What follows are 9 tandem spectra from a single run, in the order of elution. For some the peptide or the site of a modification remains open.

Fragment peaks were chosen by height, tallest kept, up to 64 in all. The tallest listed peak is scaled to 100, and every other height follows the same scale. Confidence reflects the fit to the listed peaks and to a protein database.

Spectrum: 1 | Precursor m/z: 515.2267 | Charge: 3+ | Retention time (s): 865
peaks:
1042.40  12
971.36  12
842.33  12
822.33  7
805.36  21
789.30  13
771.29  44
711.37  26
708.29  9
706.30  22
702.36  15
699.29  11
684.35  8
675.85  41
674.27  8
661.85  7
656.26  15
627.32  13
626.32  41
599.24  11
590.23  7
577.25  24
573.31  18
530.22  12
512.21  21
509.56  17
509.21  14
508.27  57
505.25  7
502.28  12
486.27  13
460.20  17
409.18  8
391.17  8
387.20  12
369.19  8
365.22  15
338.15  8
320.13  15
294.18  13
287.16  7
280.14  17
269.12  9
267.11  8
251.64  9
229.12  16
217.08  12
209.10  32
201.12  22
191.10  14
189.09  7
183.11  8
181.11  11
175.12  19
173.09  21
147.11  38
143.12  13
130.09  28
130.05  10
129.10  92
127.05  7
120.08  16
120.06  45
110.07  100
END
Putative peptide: not identified
Observed mass: 1542.658 Da

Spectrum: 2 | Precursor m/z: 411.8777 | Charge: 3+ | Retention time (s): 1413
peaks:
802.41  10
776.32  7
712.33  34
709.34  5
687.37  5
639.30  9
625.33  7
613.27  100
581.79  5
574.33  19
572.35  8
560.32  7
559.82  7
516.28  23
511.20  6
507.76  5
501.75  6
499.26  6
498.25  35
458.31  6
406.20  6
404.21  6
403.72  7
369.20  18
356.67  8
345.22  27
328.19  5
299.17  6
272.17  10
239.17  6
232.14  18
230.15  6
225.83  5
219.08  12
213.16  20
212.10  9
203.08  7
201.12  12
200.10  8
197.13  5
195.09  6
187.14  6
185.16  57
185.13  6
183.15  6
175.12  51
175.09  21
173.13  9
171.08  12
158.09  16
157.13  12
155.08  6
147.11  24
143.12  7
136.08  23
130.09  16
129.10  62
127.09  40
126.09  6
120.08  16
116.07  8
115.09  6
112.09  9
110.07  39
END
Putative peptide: AMTKDN[Deamidated]NLLGR
Reliability: fairly high
Lower-ranked matches: AMTKDNN[Deamidated]LLGR (very low)
Observed mass: 1232.611 Da
Explained peaks (best match): 112.09 is R-NH3 immonium, 158.09 is y1-NH3, 175.09 is a2, 175.12 is y1, 203.08 is b2, 232.14 is y2, 345.22 is y3, 406.20 is p-NH3(3+), 501.75 is b9(2+), 507.76 is y9-NH3(2+), 516.28 is y9(2+), 572.35 is y5, 581.79 is y10(2+), 687.37 is y6, 776.32 is b7, 802.41 is y7

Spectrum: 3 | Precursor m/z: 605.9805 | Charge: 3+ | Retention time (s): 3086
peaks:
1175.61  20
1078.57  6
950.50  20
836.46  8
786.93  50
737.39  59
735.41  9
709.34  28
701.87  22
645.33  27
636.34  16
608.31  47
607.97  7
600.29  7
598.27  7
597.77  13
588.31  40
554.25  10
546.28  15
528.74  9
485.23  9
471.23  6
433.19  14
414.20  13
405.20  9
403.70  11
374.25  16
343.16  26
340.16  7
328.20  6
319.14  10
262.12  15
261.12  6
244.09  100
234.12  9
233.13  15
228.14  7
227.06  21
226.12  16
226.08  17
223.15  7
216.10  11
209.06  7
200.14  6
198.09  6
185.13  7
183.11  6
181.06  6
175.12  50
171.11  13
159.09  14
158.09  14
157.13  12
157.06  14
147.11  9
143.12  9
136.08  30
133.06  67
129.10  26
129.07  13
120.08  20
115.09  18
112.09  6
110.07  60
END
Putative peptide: N[Deamidated]QVALNPQNTVFDAKR
Reliability: fairly high
Lower-ranked matches: NQ[Deamidated]VALNPQNTVFDAKR (very low)
Taxon: Homo sapiens | Observed mass: 1814.920 Da
Explained peaks (best match): 112.09 is R-NH3 immonium, 120.08 is F immonium, 143.12 is int. VA-CO, 157.13 is int. AL-CO, 158.09 is y1-NH3, 171.11 is int. VA, 175.12 is y1, 185.13 is int. AL, 200.14 is int. AK, 216.10 is a2, 226.08 is b2-H2O, 226.12 is int. PQ, 227.06 is b2-NH3, 228.14 is int. QV, 244.09 is b2, 340.16 is int. NPQ, 343.16 is b3, 374.25 is y3, 414.20 is b4, 588.31 is y10(2+), 636.34 is y5, 645.33 is y11(2+), 701.87 is y12(2+), 735.41 is y6, 737.39 is y13(2+), 786.93 is y14(2+), 836.46 is y7, 950.50 is y8, 1078.57 is y9, 1175.61 is y10

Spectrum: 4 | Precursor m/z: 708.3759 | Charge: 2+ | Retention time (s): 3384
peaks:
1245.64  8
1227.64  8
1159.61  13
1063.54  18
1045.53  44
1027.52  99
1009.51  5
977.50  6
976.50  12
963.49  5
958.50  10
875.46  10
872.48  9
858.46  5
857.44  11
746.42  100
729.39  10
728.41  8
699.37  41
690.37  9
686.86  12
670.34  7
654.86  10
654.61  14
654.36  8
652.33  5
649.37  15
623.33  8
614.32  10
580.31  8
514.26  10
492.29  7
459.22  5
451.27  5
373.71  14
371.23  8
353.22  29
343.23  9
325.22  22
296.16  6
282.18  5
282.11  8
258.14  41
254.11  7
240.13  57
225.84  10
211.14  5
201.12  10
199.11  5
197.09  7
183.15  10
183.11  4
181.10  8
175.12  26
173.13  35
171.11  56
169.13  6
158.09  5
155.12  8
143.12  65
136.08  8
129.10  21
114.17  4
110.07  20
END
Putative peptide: AVSIS[Dehydrated]TEPPTYLR
Reliability: medium
Lower-ranked matches: AVSIST[Dehydrated]EPPTYLR (very low)
Taxon: Homo sapiens | Observed mass: 1414.737 Da
Explained peaks (best match): 136.08 is Y immonium, 143.12 is a2, 155.12 is int. IS[Dehydrated]-CO, 158.09 is y1-NH3, 171.11 is b2, 173.13 is int. SI-CO, 175.12 is y1, 181.10 is int. PT-H2O, 183.11 is int. IS[Dehydrated], 199.11 is int. PT, 201.12 is int. SI, 240.13 is b3-H2O, 258.14 is b3, 296.16 is int. PPT, 343.23 is a4, 353.22 is b4-H2O, 371.23 is b4, 373.71 is y6(2+), 451.27 is y3, 459.22 is int. PPTY, 514.26 is y9-H2O(2+), 614.32 is y11-H2O(2+), 623.33 is y11(2+), 649.37 is y5, 652.33 is b7-H2O, 670.34 is b7, 699.37 is p-H2O(2+), 728.41 is y6-H2O, 729.39 is y6-NH3, 746.42 is y6, 857.44 is y7-H2O, 875.46 is y7, 958.50 is y8-H2O, 976.50 is y8, 1027.52 is y9-H2O, 1045.53 is y9, 1227.64 is y11-H2O, 1245.64 is y11

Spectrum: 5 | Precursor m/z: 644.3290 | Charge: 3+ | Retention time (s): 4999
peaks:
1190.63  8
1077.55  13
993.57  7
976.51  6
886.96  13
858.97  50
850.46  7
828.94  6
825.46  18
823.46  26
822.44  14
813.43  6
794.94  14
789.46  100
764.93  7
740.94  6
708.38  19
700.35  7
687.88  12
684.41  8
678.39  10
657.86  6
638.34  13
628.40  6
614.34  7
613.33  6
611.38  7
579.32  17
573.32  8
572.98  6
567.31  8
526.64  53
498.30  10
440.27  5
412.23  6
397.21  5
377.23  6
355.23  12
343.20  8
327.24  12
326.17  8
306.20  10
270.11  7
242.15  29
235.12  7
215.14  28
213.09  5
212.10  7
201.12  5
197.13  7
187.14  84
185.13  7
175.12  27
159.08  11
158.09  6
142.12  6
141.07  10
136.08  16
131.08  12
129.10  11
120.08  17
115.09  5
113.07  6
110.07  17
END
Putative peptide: GTEDITSPHGIPLDLLD[Dehydrated]R
Reliability: medium
Observed mass: 1929.965 Da
Explained peaks: 110.07 is H immonium, 131.08 is a2, 141.07 is b2-H2O, 158.09 is y1-NH3, 159.08 is b2, 175.12 is y1, 270.11 is b3-H2O, 326.17 is int. PLD, 412.23 is y7(2+), 498.30 is y4, 613.33 is y5, 614.34 is y11(2+), 638.34 is p-H2O(3+), 657.86 is y12(2+), 708.38 is y13(2+), 764.93 is y14(2+), 813.43 is y15-H2O(2+), 822.44 is y15(2+), 823.46 is y7, 886.96 is y16(2+), 993.57 is y9

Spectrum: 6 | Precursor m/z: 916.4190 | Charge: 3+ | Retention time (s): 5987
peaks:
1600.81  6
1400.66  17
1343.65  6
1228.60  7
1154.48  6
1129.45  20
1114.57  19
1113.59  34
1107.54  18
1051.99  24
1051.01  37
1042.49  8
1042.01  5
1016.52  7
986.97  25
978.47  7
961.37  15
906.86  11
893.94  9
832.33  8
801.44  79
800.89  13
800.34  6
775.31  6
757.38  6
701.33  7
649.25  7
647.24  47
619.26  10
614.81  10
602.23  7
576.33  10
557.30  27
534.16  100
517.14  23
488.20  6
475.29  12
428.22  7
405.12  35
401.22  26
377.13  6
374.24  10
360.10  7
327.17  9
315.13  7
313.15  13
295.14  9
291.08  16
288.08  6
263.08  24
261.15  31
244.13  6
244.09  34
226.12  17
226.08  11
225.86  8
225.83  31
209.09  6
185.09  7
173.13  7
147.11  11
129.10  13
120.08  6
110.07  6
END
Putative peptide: C[Pyro-carbamidomethyl]FNEIQGESVSLGDDPSQPQTTINK
Reliability: medium
Observed mass: 2746.235 Da
Explained peaks: 120.08 is F immonium, 129.10 is y1-H2O, 147.11 is y1, 185.09 is int. PS, 226.08 is int. NE-H2O, 226.12 is int. QP, 244.09 is int. NE, 244.13 is y2-NH3, 261.15 is y2, 263.08 is a2, 288.08 is int. GDD, 291.08 is b2, 295.14 is int. PSQ-H2O, 313.15 is int. PSQ, 315.13 is int. QGE, 327.17 is int. PQT, 374.24 is y3, 377.13 is a3, 401.22 is y7(2+), 405.12 is b3, 475.29 is y4, 517.14 is b4-NH3, 534.16 is b4, 557.30 is y10(2+), 576.33 is y5, 614.81 is y11(2+), 619.26 is a5, 647.24 is b5, 757.38 is y14(2+), 775.31 is b6, 800.89 is y15(2+), 801.44 is y7, 832.33 is b7, 893.94 is y17(2+), 961.37 is b8, 978.47 is y19-NH3(2+), 986.97 is y19(2+), 1042.01 is y20-H2O(2+), 1042.49 is y20-NH3(2+), 1051.01 is y20(2+), 1107.54 is y21(2+), 1113.59 is y10, 1129.45 is b10-H2O, 1228.60 is y11, 1343.65 is y12, 1400.66 is y13

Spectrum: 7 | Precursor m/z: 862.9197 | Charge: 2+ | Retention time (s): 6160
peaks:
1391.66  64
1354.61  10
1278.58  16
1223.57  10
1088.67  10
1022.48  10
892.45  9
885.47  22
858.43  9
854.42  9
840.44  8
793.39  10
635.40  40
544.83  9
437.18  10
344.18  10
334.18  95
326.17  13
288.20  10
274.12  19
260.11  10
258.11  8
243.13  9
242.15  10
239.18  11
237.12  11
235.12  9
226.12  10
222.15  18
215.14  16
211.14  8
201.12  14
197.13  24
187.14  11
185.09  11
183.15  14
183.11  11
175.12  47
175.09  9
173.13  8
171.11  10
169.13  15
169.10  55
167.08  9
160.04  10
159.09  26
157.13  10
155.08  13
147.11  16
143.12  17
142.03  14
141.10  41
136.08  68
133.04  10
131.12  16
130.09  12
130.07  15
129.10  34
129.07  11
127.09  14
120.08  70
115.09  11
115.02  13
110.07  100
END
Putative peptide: LTELMFEHYNIPAF
Reliability: low
Observed mass: 1723.825 Da
Explained peaks: 110.07 is H immonium, 120.08 is F immonium, 136.08 is Y immonium, 187.14 is a2, 197.13 is b2-H2O, 215.14 is b2, 237.12 is y2, 326.17 is b3-H2O, 334.18 is y3, 344.18 is b3, 854.42 is p-NH3(2+), 1278.58 is b10, 1391.66 is b11

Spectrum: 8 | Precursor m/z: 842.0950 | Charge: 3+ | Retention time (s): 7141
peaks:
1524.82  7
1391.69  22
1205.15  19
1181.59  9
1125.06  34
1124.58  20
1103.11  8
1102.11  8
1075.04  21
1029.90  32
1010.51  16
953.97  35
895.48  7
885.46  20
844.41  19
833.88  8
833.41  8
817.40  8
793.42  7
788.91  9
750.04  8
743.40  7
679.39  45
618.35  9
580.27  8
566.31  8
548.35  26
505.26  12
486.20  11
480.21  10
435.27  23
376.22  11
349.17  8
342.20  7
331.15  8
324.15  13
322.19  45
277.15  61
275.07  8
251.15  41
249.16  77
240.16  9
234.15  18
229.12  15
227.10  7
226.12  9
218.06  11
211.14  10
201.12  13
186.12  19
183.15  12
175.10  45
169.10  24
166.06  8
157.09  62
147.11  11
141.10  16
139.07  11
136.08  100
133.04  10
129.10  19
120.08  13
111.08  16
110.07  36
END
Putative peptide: YLVELGC[Carbamidomethyl]IK[Carbamidomethyl]PLC[Carbamidomethyl]DLLTVMDSK
Reliability: fairly high
Taxon: Homo sapiens | Observed mass: 2523.263 Da
Explained peaks: 129.10 is y1-H2O, 133.04 is C(cam) immonium, 136.08 is Y immonium, 147.11 is y1, 234.15 is y2, 249.16 is a2, 277.15 is b2, 331.15 is int. LGC[Carbamidomethyl], 342.20 is int. LVE, 349.17 is y3, 376.22 is b3, 480.21 is y4, 505.26 is b4, 618.35 is b5, 788.91 is y13(2+), 793.42 is y7, 817.40 is b7-H2O, 953.97 is y16(2+), 1010.51 is y17(2+), 1075.04 is y18(2+), 1124.58 is y19(2+), 1391.69 is y12

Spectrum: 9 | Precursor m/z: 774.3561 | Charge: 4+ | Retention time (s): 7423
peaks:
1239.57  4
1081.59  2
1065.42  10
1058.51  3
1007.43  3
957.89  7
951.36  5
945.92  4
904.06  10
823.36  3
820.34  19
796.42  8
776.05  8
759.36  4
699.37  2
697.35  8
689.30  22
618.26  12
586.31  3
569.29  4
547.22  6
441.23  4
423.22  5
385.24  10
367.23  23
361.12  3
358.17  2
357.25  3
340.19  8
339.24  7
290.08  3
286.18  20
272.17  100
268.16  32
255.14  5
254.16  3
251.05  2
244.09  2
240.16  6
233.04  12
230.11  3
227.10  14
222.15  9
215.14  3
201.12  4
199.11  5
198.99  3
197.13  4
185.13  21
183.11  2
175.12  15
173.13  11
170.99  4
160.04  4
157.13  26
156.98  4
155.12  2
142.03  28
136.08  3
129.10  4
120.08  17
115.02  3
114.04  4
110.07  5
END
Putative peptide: ALTVPELTQQVFDAKNMMAAC[Carbamidomethyl]DPRHGR with a calcium ion in place of two protons (+37.947 Da); the site is not settled
Reliability: low
Observed mass: 3093.395 Da
Explained peaks: 110.07 is H immonium, 120.08 is F immonium, 157.13 is a2, 175.12 is y1, 185.13 is b2, 268.16 is b3-H2O, 286.18 is b3, 340.19 is int. PEL, 357.25 is a4, 358.17 is int. TQQ, 367.23 is b4-H2O, 385.24 is b4, 441.23 is int. PELT, 569.29 is int. PELTQ, 697.35 is int. PELTQQ, 904.06 is y23(3+), 957.89 is y16(2+), 1007.43 is y17(2+), 1081.59 is b10

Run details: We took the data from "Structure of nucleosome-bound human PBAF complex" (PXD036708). Taxonomy: Homo sapiens. Conditions of this sample: strain: Expi293F; material: purified recombinant PBAF complex bound to acetylated nucleosome; treatment: DSS cross-linking with ADP-BeF3. Digestion of the proteins employed trypsin. The instrument was Q Exactive, and the fragmentation method was HCD.